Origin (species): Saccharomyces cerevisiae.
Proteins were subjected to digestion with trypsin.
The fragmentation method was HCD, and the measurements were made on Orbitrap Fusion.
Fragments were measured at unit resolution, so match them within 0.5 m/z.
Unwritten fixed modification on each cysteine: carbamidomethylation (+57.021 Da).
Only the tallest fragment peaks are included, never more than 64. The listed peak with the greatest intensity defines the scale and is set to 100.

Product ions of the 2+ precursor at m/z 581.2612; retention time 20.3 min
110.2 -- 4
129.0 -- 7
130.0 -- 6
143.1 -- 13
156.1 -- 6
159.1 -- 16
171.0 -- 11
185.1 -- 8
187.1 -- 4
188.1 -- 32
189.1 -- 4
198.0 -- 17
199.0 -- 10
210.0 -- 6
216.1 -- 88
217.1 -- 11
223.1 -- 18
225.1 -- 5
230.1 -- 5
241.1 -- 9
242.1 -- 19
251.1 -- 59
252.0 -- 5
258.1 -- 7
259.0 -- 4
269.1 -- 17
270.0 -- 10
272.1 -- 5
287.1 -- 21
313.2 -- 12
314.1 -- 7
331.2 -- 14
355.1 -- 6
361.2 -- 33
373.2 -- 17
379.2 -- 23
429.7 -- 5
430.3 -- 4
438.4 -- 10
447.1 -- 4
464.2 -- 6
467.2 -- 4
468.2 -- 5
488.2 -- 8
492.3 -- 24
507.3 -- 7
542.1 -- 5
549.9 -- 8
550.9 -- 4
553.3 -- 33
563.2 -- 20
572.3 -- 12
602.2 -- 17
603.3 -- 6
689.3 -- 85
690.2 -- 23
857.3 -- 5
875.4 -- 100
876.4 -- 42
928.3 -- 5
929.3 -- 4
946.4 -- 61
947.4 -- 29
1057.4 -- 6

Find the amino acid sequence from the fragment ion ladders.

Charge 2+ and m/z 581.2612 put the neutral mass of the precursor at 1160.508 Da.

y ions, from the C-terminus, starting at water plus a proton (19.018):
y ion 185.1: +166.1 = an open gap
y ion 272.1: +87.0 = S
y ion 373.2: +101.1 = T
y ion 488.2: +115.0 = D
y ion 602.2: +114.0 = N
y ion 689.3: +87.1 = S
y ion 875.4: +186.1 = W
y ion 946.4: +71.0 = A
From the last y ion to the intact peptide (MH+): 215.1 = a mass that would fit K/Q + S, or N + T

b ladder, read from the N-terminal end, beginning with a proton (1.007):
b2 216.1: +215.1 = a mass that would fit K/Q + S, or N + T
b3 287.1: +71.0 = A

What the steps support is {215.1}AWSNDTS{166.1}; they leave the rest open.

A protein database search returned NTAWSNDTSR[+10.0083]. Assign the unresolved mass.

- NT: calculated 215.091, observed 215.1
- R[+10.0083]: calculated 166.109, observed 166.1
Whole peptide: calculated 1160.509 Da, measured 1160.508.

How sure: very high, 99%
Assigned peaks: 159.1 imm(W); 185.1 y1; 188.1 a2; 198.0 b2-H2O; 216.1 b2; 269.1 b3-H2O; 272.1 y2; 287.1 b3; 355.1 y3-H2O; 373.2 y3; 438.4 y7++; 488.2 y4; 542.1 b5-H2O; 572.3 p-H2O++; 602.2 y5; 603.3 y5 M+1; 689.3 y6; 690.2 y6 M+1; 857.3 y7-H2O; 875.4 y7; 876.4 y7 M+1; 928.3 y8-H2O; 946.4 y8; 947.4 y8 M+1